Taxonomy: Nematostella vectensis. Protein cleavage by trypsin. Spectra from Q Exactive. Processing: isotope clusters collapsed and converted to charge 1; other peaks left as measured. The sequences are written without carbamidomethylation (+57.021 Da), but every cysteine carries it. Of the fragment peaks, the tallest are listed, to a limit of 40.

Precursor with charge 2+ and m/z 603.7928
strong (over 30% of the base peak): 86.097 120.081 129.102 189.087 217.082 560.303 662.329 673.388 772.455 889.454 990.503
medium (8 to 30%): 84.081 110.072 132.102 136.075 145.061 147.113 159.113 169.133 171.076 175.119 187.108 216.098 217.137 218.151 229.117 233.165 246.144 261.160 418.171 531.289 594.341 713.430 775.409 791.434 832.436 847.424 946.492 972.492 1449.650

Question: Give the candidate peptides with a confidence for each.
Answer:
- SETGGIMENLR, 0.99

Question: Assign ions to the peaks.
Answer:
86.10,immonium L/I
662.33,y5
217.08,b2
889.45,y8
189.09,a2
990.50,y9
832.44,y7
531.29,y4
775.41,y6
175.12,y1
216.10,internal-TGG
972.49,y9-H2O

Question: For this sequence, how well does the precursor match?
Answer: The expected m/z is 603.7928, making the error 0.0 ppm.

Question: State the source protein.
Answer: Peptidase M16 C-terminal domain-containing protein (NEMVEDRAFT_v1g246739, A7SQB7), residues 217 to 227.

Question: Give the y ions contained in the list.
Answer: y1, y4, y5, y6, y7, y8 and y9.

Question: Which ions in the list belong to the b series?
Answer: b2.